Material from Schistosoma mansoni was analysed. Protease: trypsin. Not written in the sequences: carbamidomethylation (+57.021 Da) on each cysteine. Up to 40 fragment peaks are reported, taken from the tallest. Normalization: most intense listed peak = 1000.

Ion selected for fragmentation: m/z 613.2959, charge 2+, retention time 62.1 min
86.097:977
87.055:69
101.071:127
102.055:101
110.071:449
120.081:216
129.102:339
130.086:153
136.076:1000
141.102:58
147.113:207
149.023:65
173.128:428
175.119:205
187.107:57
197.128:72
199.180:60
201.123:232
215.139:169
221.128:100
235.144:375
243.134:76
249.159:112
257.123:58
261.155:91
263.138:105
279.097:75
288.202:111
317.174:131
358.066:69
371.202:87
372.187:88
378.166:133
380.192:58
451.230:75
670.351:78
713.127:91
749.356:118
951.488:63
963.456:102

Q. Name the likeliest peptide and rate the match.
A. VYDVSSWQNK
Probability correct: 99%
Other possibilities: n/a

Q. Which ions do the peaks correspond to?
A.
mz,ion
87.055,immonium N
101.071,immonium Q
129.102,y1-H2O
130.086,y1-NH3
136.076,immonium Y
147.113,y1
235.144,a2
261.155,y2
263.138,b2
371.202,y3-H2O
372.187,y3-NH3
378.166,b3
749.356,y6
963.456,y8

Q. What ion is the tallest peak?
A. The identity of the m/z 136.076 peak is immonium Y: the immonium ion of tyrosine.

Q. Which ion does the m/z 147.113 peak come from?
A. What appears at m/z 147.113 is y1, namely the last residue (K), charge 1+.

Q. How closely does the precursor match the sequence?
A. Theoretical m/z = 613.2960, thus error = -0.2 ppm.